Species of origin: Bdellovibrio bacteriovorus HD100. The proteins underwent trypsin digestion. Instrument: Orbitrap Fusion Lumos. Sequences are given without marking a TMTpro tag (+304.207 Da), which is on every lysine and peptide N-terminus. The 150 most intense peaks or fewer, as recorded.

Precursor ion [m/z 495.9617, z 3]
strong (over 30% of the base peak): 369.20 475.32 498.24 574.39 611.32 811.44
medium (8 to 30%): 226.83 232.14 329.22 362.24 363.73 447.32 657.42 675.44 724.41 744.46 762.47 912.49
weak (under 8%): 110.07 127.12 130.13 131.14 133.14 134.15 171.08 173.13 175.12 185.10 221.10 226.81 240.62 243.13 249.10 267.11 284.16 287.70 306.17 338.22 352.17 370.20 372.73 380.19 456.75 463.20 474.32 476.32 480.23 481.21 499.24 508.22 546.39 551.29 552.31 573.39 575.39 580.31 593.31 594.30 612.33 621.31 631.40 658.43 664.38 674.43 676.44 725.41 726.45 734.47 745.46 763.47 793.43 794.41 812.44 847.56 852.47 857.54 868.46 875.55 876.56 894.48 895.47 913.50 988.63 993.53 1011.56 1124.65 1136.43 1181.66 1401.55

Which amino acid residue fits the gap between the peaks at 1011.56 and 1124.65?
Delta = 113.09; match: leucine or isoleucine (L/I) (residue mass 113.08).

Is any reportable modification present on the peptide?
No, nothing to report.

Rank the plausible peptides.
1. GLVTSLIEHGR (confident, 99%)

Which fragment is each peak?
110.07: imm(H) | 127.12: reporter | 130.13: reporter | 131.14: reporter | 133.14: reporter | 134.15: reporter | 175.12: y1 | 185.10: y3^2+ | 232.14: y2 | 240.62: y4-H2O^2+ | 243.13: internal IE | 249.10: internal EH-H2O | 267.11: internal EH | 306.17: y5^2+ | 352.17: y3-NH3 | 362.24: b1 | 369.20: y3 | 370.20: y3 isotope | 380.19: internal IEH | 447.32: a2 | 456.75: y8^2+ | 475.32: b2 | 476.32: b2 isotope | 480.23: y4-H2O | 481.21: y4-NH3 | 498.24: y4 | 499.24: y4 isotope | 546.39: a3 | 574.39: b3 | 575.39: b3 isotope | 593.31: y5-H2O | 594.30: y5-NH3 | 611.32: y5 | 612.33: y5 isotope | 657.42: b4-H2O | 658.43: b4-H2O isotope | 675.44: b4 | 676.44: b4 isotope | 724.41: y6 | 725.41: y6 isotope | 734.47: a5 | 744.46: b5-H2O | 745.46: b5-H2O isotope | 762.47: b5 | 763.47: b5 isotope | 793.43: y7-H2O | 794.41: y7-NH3 | 811.44: y7 | 812.44: y7 isotope | 847.56: a6 | 857.54: b6-H2O | 875.55: b6 | 876.56: b6 isotope | 894.48: y8-H2O | 895.47: y8-NH3 | 912.49: y8 | 913.50: y8 isotope | 988.63: b7 | 1011.56: y9 | 1124.65: y10

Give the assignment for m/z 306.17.
At m/z 306.17 the ion is y5^2+, which denotes the last 5 residues (IEHGR), charge 2+.